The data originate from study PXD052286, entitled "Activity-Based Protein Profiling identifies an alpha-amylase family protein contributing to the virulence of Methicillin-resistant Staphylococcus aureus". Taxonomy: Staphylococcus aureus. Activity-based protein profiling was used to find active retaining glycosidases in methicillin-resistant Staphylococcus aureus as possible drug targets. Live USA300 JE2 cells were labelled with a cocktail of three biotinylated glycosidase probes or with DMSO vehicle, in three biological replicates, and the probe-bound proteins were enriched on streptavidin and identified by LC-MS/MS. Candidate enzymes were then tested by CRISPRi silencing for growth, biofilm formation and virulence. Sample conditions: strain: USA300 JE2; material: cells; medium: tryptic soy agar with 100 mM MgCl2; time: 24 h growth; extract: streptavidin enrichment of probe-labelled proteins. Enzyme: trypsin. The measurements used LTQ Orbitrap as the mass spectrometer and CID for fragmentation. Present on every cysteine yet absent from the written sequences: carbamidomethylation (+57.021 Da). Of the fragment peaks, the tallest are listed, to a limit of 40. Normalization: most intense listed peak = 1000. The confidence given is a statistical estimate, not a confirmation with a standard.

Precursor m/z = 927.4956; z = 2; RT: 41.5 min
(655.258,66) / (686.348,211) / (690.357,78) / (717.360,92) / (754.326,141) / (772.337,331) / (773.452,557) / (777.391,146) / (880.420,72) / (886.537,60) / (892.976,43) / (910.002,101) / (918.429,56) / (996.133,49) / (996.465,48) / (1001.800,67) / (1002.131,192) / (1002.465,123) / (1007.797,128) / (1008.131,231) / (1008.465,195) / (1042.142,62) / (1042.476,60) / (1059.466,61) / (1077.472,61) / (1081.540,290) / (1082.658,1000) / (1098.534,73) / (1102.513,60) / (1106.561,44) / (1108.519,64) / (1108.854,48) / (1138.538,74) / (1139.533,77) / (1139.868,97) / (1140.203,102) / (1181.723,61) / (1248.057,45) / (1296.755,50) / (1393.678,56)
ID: EEIGEDVPVIPVSTITR (probable, 90%)
Modified residues: none
Calculated mass: 1852.9782 Da
Mass error: -0.8 ppm
Backbone bonds with an ion: 5 of 16
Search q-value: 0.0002
Protein match: GTPase Obg (obg, Q99TK9)
Protein positions: 298-314
Measured neutral mass: 1852.977 Da
Residues the ladder does not order: E1-E5, P8-V9, P11-R17
Ions assigned:
- 773.45: y7
- 886.54: y8
- 1082.66: y10
- 1181.72: y11
- 1296.76: y12
- 772.34: b7
- 1081.54: b10
- 655.26: b6-H2O
- 754.33: b7-H2O